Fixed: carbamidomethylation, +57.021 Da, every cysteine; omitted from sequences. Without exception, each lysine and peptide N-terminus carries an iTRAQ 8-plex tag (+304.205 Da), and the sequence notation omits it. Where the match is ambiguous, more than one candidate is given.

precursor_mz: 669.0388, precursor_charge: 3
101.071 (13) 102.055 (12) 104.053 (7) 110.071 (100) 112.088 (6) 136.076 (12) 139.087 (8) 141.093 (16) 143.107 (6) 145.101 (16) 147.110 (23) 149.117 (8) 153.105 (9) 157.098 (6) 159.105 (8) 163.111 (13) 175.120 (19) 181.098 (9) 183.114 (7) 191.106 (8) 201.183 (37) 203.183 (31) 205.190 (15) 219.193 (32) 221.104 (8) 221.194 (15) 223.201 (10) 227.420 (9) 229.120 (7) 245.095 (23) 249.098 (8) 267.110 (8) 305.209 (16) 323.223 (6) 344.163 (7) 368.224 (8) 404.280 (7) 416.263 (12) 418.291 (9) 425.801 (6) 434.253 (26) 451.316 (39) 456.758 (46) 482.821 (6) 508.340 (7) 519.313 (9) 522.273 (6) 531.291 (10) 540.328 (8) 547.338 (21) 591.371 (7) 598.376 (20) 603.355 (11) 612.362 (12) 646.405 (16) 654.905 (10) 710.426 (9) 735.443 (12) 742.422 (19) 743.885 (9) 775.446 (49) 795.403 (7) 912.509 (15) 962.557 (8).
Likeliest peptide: EIVEHMVQHFK (confidence 99%)
Calculated monoisotopic mass: 2004.1076 Da | Protein: Protein argonaute-2 (AGO2, A0A452E3F5) | Location: 74-84 | Measured neutral mass: 2004.095 Da | Order not fixed by the main ion series: V7-Q8
Fragment annotation: Imm-Q at 101.071, Imm-E at 102.055, Imm-M at 104.053, Imm-H at 110.071, intact tag at 305.209, y3(2+) at 368.224, b1 at 434.253, y1 at 451.316, b5(2+) at 456.758, b6(2+) at 522.273, b2 at 547.338, y2 at 598.376, b3 at 646.405, y3 at 735.443, b4 at 775.446, b5 at 912.509, y5 at 962.557

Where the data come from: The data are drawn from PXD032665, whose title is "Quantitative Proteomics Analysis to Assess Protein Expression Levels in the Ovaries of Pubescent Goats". The sample was prepared from Capra hircus. Sample conditions: strain: Anhui white goat; material: ovary; itraq mix: prepubertal and pubertal ovaries. Enzymatic digestion was performed using trypsin. The data come from Q Exactive HF.